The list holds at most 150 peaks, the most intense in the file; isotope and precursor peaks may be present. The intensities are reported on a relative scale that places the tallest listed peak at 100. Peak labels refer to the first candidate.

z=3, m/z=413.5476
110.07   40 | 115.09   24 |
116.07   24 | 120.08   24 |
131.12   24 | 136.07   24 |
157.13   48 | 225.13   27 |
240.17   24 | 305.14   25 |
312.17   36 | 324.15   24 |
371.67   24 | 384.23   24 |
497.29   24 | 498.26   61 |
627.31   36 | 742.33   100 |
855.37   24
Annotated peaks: y3 = 498.26, y5 = 742.33, y5^2+ = 371.67, b4 = 384.23, y4-H2O^2+ = 305.14, imm(H) = 110.07
Putative peptide: IQAALDEWHR [highly likely, 90%]
Modifications: none
Monoisotopic mass: 1237.6204 Da
Precursor mass error: +0.5 ppm
Explained intensity: 43%
Cleavages seen: 3 of 9
Source protein: Malate synthase G (glcB, P37330)
Species: Escherichia coli

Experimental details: The proteins had been digested by trypsin. Recorded on TripleTOF 5600.